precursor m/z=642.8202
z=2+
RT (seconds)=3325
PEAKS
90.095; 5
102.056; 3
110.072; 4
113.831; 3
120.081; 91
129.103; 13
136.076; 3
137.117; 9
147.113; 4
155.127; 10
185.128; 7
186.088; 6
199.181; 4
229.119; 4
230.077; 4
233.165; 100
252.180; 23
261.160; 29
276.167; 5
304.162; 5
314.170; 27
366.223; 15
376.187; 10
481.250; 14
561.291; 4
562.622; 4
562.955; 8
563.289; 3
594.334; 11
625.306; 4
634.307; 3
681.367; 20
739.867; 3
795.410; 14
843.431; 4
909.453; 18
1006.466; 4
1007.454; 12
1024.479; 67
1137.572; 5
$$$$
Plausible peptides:
- FLDNNSIDNPK[Label:13C(6)15N(2)] (99%)
PTMs: a heavy SILAC label on K11
Precursor error: +1.6 ppm
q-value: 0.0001
Species: Drosophila melanogaster
Observed mass: 1283.626 Da
Order taken from the database: none
Assignments: 233.165 (a2); 120.081 (imm(F)); 1024.479 (y9); 261.160 (b2); 252.180 (y2); 681.367 (y6); 909.453 (y8); 366.223 (y3); 795.410 (y7); 481.250 (y4); 1007.454 (y9-NH3); 594.334 (y5); 376.187 (b3); 155.127 (y1); 137.117 (y1-H2O); 1137.572 (y10); 230.077 (internal DN); 229.119 (internal LD); 1006.466 (y9-H2O); 634.307 (prec-NH3++)

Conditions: Source organism: Drosophila melanogaster. Conditions of this sample: strain: S2R+; material: cells; silac mix: Hakai knockdown (heavy) vs lacZ control knockdown (light), forward. The protease used was trypsin. Run on Q Exactive Plus, fragmented with HCD.